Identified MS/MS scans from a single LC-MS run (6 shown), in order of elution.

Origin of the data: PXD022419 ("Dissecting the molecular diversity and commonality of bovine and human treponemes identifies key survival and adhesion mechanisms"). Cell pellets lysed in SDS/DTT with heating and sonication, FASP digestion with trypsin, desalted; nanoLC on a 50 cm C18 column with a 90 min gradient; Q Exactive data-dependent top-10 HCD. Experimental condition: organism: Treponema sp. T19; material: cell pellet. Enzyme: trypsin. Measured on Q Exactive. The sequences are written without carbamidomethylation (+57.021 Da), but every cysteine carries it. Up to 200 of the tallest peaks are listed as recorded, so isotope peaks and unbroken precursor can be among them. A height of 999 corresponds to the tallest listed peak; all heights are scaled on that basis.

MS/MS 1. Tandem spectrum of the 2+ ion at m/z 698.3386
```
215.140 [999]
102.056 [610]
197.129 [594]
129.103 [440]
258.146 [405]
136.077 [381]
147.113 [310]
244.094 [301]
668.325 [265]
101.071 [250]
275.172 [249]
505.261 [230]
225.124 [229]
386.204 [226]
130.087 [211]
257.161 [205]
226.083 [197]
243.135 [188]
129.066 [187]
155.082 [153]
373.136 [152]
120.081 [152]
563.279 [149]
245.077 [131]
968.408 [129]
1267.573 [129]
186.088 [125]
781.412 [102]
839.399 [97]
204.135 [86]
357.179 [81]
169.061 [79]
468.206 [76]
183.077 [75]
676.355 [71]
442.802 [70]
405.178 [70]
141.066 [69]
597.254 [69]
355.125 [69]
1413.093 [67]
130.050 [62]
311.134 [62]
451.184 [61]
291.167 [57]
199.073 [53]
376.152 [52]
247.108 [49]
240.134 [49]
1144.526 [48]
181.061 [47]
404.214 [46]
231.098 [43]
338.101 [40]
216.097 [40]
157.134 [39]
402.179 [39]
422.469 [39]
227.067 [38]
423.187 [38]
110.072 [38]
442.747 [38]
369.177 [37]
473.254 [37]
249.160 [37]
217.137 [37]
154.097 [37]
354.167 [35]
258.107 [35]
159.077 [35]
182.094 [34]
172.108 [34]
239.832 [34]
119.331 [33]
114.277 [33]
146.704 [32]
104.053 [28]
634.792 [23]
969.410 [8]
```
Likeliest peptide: ELENELYTEQK
Est. probability: 0.99
Fragment matches: y(1) (147.113), y(2) (275.172), y(3) (404.214), y(4) (505.261), y(5) (668.325), y(6) (781.412), b(2) (243.135), y(1)-H2O (129.103), y(1)-NH3 (130.087), y(2)-H2O (257.161), y(2)-NH3 (258.146), y(3)-H2O (386.204), b(2)-H2O (225.124), b(3)-H2O (354.167), b(4)-H2O (468.206), b(5)-H2O (597.254), a(1) (102.056), a(2) (215.140), internal EN-CO (216.097), internal EN-H2O (226.083), internal TE (231.098), internal EN (244.094), internal EQ (258.107), internal ENE-H2O (355.125), internal LEN (357.179), internal ENE (373.136), Q immonium (101.071), Y immonium (136.077)

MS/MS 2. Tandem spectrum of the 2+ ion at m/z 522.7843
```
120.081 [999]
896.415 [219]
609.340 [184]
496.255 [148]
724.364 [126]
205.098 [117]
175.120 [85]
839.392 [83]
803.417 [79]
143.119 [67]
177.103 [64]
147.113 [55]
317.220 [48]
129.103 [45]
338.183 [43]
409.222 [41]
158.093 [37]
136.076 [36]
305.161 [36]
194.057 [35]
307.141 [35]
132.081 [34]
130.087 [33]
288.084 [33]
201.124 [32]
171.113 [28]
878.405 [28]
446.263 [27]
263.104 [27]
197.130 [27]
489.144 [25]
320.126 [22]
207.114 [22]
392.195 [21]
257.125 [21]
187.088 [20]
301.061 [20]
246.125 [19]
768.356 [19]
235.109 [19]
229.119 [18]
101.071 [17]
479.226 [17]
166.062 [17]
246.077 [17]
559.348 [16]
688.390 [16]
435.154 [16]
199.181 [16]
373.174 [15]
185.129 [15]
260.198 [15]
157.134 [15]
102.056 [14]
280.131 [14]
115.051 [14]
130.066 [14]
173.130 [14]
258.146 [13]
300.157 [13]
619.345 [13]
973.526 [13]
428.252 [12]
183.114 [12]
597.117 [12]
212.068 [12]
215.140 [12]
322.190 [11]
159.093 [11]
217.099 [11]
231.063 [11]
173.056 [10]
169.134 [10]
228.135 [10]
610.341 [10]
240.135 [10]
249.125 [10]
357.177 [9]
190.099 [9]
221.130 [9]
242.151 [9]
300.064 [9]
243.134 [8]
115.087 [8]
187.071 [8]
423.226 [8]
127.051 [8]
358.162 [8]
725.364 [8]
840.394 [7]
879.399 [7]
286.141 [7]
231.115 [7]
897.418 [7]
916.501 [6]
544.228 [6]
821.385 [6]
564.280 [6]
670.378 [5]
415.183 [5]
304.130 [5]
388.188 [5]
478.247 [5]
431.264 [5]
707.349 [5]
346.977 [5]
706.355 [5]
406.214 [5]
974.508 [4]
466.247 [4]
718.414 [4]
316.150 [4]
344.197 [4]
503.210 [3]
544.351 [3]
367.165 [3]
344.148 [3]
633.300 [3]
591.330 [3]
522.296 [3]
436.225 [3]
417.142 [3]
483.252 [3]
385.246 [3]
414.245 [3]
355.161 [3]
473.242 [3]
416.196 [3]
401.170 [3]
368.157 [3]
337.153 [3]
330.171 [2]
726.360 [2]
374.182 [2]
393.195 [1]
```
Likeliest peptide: AVADLEEGIK
Est. probability: 0.90
Fragment matches: y(1) (147.113), y(2) (260.198), y(3) (317.220), y(4) (446.263), y(6) (688.390), y(7) (803.417), y(9) (973.526), b(2) (171.113), b(3) (242.151), b(4) (357.177), y(1)-H2O (129.103), y(1)-NH3 (130.087), y(4)-H2O (428.252), y(6)-H2O (670.378), a(2) (143.119), E immonium (102.056)
Another precursor seems to contribute: FGDDLSSFR/2 at m/z 522.25, with y(1) (175.120), b(2) (205.098), b(3) (320.126), y(2) (322.190), y(3) (409.222), b(4) (435.154), y(4) (496.255), y(5) (609.340), y(6) (724.364), y(7) (839.392), y(8) (896.415)

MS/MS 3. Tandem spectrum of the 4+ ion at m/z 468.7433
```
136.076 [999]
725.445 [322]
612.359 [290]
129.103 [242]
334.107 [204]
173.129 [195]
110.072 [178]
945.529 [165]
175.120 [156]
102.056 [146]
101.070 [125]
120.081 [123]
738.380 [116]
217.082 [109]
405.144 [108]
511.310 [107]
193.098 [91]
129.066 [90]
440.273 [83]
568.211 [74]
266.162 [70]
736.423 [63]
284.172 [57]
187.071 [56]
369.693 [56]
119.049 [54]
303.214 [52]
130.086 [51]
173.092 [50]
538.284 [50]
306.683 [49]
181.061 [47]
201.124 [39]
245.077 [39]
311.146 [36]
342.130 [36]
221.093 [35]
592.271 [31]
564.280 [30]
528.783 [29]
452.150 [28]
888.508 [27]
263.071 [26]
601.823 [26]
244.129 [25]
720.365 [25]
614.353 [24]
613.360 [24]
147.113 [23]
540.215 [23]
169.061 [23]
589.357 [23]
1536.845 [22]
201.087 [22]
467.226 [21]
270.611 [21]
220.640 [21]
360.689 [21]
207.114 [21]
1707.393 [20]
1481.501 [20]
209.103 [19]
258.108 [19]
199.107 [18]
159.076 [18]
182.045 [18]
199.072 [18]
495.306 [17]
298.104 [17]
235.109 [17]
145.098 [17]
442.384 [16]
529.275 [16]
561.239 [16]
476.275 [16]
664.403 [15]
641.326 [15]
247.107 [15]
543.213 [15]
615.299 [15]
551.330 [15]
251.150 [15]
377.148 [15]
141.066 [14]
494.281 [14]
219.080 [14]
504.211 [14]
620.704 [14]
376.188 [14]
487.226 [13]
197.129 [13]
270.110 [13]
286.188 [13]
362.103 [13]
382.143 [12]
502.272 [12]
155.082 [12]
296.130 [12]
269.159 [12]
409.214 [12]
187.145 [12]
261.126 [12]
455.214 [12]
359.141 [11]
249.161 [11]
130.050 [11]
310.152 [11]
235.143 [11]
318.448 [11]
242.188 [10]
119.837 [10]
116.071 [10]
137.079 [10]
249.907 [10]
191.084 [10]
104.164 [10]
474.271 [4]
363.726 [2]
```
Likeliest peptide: DELKELSGVYPEDLHK
Est. probability: 0.90
Fragment matches: y(1) (147.113), y(2) (284.172), y(5) (641.326), y(6) (738.380), y(6)++ (369.693), y(9)++ (529.275), b(2) (245.077), b(5) (615.299), y(1)-H2O (129.103), y(1)-NH3 (130.086), y(2)-H2O (266.162), y(6)-H2O (720.365), y(6)-H2O++ (360.689), a(2) (217.082), internal SGV (244.129), internal PED (342.130), internal PEDL (455.214), internal PEDLH (592.271), E immonium (102.056), H immonium (110.072), Y immonium (136.076), Y immonium isotope (137.079)

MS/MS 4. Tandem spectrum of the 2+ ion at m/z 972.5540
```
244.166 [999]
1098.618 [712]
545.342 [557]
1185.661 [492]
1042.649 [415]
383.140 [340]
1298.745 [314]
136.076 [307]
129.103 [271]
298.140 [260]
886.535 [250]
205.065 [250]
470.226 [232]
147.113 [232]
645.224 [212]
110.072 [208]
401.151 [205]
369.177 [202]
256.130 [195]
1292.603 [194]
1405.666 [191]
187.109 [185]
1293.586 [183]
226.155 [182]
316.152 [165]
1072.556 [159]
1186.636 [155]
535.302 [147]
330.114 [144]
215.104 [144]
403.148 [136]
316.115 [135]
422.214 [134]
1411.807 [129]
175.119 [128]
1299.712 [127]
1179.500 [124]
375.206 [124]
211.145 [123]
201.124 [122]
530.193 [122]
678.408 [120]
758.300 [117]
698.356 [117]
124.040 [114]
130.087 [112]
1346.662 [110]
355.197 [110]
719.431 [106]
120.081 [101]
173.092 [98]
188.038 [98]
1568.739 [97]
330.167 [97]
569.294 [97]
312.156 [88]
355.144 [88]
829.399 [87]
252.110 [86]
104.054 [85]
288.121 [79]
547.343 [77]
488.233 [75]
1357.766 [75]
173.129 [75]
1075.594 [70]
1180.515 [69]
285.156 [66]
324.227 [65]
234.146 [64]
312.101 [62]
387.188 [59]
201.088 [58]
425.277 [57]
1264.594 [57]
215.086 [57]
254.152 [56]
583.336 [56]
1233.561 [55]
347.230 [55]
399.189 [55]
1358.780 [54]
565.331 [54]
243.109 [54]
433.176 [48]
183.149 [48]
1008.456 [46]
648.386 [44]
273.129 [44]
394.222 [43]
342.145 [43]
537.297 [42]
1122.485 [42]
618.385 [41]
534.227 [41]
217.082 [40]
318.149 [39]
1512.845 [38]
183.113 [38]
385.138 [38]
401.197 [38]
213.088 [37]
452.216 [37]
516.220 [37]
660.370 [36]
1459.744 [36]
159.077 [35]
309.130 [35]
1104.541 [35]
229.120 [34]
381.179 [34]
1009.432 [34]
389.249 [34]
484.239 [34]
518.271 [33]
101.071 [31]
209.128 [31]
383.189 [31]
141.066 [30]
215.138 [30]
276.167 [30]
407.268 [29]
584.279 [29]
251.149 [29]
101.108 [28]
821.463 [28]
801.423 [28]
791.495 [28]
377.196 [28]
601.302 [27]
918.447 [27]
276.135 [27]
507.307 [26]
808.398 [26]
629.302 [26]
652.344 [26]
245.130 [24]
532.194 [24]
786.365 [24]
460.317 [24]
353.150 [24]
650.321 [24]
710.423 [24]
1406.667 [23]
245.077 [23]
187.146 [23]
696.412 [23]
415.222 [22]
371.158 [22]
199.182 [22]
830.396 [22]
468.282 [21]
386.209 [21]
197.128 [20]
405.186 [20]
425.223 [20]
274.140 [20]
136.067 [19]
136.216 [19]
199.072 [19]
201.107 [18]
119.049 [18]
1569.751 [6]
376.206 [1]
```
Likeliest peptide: DVTATVESVPLITASILSK
Est. probability: 0.99
Fragment matches: y(1) (147.113), y(2) (234.146), y(3) (347.230), y(4) (460.317), y(5) (547.343), y(6) (618.385), y(7) (719.431), y(10) (1042.649), b(2) (215.104), b(3) (316.152), b(4) (387.188), b(5) (488.233), y(1)-H2O (129.103), y(1)-NH3 (130.087), b(3)-H2O (298.140), b(4)-H2O (369.177), b(5)-H2O (470.226), b(6)-H2O (569.294), a(2) (187.109), K immonium (101.108)

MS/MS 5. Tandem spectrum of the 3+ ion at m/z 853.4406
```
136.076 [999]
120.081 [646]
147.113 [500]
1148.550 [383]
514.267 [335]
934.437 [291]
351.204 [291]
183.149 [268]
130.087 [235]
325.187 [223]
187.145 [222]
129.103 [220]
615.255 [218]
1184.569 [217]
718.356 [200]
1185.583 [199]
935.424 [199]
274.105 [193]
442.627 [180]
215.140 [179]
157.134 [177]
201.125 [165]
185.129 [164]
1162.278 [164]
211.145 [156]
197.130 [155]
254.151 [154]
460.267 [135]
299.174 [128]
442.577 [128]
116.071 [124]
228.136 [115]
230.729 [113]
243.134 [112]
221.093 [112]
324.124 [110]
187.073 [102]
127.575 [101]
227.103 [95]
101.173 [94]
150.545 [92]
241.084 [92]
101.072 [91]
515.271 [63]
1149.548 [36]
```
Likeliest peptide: ALGTVQIEEDQIITLSEGFYGFK
Est. probability: 0.90
Fragment matches: y(1) (147.113), y(3) (351.204), y(4) (514.267), y(6) (718.356), y(8) (934.437), y(10) (1148.550), b(2) (185.129), b(11) (1184.569), y(1)-H2O (129.103), y(1)-NH3 (130.087), b(4)-H2O (325.187), a(2) (157.134), internal EG (187.073), internal IT-CO (187.145), internal IT-H2O (197.130), internal TV (201.125), internal IT (215.140), internal YG (221.093), internal VQ (228.136), internal IE (243.134), internal SEG (274.105), Q immonium (101.072), F immonium (120.081), Y immonium (136.076), y(4) isotope (515.271), y(10) isotope (1149.548)

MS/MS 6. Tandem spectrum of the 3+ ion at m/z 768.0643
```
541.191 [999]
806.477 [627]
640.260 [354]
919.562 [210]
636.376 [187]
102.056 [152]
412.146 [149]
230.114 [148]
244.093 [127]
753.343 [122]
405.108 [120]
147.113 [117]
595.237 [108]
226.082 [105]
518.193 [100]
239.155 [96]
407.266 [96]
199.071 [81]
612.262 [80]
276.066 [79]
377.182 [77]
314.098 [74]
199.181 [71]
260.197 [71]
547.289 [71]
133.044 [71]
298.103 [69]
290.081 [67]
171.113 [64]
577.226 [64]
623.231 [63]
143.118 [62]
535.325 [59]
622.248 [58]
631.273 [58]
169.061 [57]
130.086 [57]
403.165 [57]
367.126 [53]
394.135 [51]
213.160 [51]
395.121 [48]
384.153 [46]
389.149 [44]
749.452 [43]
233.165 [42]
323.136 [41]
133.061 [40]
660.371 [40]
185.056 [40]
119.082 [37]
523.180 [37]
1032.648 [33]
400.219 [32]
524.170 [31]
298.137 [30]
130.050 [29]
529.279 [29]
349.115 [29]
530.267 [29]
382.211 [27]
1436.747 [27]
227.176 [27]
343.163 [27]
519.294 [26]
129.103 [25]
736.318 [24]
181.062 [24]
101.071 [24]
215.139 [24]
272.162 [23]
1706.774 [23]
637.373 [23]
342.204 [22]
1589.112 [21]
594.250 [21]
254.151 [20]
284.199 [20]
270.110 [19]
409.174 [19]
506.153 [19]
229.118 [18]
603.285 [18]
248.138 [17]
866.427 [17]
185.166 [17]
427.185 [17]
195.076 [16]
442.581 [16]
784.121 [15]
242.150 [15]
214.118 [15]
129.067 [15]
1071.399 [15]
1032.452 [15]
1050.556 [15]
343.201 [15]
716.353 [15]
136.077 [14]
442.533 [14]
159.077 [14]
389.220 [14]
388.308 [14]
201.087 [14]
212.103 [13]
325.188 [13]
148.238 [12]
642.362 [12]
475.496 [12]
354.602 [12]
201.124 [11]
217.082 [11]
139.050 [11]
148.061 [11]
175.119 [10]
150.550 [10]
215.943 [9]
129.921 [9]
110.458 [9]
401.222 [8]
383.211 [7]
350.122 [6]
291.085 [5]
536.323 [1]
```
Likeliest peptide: (pyro)-QGENEVLIDCELIGITQFIK
Est. probability: 0.99
Fragment matches: y(1) (147.113), y(2) (260.197), y(3) (407.266), y(4) (535.325), y(5) (636.376), y(6) (749.452), y(7) (806.477), y(8) (919.562), y(9) (1032.648), y(12) (1436.747), b(2) (169.061), b(3) (298.103), b(4) (412.146), b(5) (541.191), b(6) (640.260), b(7) (753.343), b(8) (866.427), y(1)-H2O (129.103), y(1)-NH3 (130.086), b(4)-H2O (394.135), b(4)-NH3 (395.121), b(5)-H2O (523.180), b(6)-H2O (622.248), b(6)-NH3 (623.231), b(7)-NH3 (736.318), a(3) (270.110), a(4) (384.153), a(6) (612.262), internal IG-CO (143.118), internal IG (171.113), internal VL-CO (185.166), internal LI-CO (199.181), internal EV-CO (201.124), internal TQ-H2O (212.103), internal VL (213.160), internal IT (215.139), internal EN-H2O (226.082), internal LI (227.176), internal EV (229.118), internal TQ (230.114), internal EN (244.093), internal GIT-H2O (254.151), internal GIT (272.162), internal DC (276.066), internal LIG (284.199), internal CE (290.081), internal ITQ-H2O (325.188), internal EVL (342.204), internal NEV (343.163), internal ITQ (343.201), internal TQF (377.182), internal IDC (389.149), internal QFI (389.220), internal GITQ (400.219), internal CEL (403.165), internal DCE (405.108), internal IDCE (518.193), Q immonium (101.071), E immonium (102.056), C(cam) immonium (133.044), internal CE isotope (291.085), internal GITQ isotope (401.222)